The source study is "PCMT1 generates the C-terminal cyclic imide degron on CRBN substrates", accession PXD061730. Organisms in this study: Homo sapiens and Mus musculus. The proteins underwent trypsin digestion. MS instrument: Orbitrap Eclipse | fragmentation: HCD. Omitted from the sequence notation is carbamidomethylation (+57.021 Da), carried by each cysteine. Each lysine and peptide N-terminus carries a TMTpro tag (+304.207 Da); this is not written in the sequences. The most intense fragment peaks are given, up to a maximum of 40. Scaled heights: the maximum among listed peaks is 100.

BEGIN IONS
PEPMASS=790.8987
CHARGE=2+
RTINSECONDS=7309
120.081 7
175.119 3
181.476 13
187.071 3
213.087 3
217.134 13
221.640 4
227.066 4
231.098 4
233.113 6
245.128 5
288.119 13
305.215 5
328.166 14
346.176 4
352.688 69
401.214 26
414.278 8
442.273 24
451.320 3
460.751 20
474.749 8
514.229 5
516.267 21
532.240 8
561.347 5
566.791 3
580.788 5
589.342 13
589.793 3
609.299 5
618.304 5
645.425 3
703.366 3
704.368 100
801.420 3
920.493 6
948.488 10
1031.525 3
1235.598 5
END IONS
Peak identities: 233.11 -> y2 +VD | 442.27 -> b1 +H | 589.34 -> b2 +F | 704.37 -> b3 +D | 801.42 -> b4 +P | 948.49 -> b5 +F | 474.75 -> b5(2+) | 589.79 -> b7(2+) +TE | 1235.60 -> b8 +G | 618.30 -> b8(2+) | 1031.53 -> b6-18 | 516.27 -> b6-18(2+) | 580.79 -> b7-18(2+) | 609.30 -> b8-18(2+) | 414.28 -> a1 | 561.35 -> a2 | 920.49 -> a5 | 187.07 -> int. EG | 213.09 -> int. DP | 217.13 -> int. PF-28 | 231.10 -> int. TE | 245.13 -> int. PF | 288.12 -> int. TEG | 328.17 -> int. PFT-18 | 346.18 -> int. PFT | 532.24 -> int. PFTEG | 120.08 -> imm F | 305.22 -> tag ion
Match: HFDPFTEGIVD
Reliability: confident
Elemental formula: C67[13C]7H106N14[15N]2O22 | Calculated mass: 1579.7843 Da | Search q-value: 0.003 | Neutral mass: 1579.783 Da | Cleavage: one end was not made by the enzyme | Order not shown by the fragments: T6-E7, V10-D11